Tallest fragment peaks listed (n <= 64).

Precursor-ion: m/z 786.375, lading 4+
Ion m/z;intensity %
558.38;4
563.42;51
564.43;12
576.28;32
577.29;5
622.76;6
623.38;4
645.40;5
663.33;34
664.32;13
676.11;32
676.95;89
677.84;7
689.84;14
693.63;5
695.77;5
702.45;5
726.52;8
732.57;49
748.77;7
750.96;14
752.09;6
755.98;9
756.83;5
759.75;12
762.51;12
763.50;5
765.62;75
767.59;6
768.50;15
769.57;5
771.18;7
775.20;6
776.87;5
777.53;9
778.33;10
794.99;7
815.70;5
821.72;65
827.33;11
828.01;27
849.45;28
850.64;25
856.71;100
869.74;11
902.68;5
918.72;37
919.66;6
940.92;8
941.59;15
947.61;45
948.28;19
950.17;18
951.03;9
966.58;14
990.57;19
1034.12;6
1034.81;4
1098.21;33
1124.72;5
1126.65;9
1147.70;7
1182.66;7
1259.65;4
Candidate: HETTRFEERPDAVDNTPAQVSVSGESGAR
Confidence: high
Modifications: none
Formula: C129H204N42O50
Calculated monoisotopic mass: 3141.4711 Da
Bonds covered: 11 of 28
Assigned peaks: 558.38: y6-H2O, 576.28: y6, 577.29: y6 iso1, 645.40: y7-H2O, 663.33: y7, 664.32: y7 iso1, 689.84: b18+++, 732.57: b19+++, 762.51: y8, 763.50: y8 iso1, 765.62: b20+++, 849.45: y9, 856.71: b23+++, 918.72: b25+++, 947.61: b26+++, 950.17: b16++, 966.58: b27+++, 1034.12: b18++, 1098.21: b19++, 1259.65: y24++

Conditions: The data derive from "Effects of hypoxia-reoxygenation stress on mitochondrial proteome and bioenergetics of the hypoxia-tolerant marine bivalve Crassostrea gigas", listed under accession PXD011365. organism=Magallana gigas. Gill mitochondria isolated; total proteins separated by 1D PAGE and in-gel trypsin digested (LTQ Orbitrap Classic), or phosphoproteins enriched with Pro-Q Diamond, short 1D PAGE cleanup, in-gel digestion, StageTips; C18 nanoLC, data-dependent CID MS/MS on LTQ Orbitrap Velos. Sample conditions: material: gill mitochondria; extract: phosphoprotein-enriched mitochondrial proteins. The proteins were cleaved with trypsin. Fragment masses are of low resolution, good to about 0.5 m/z.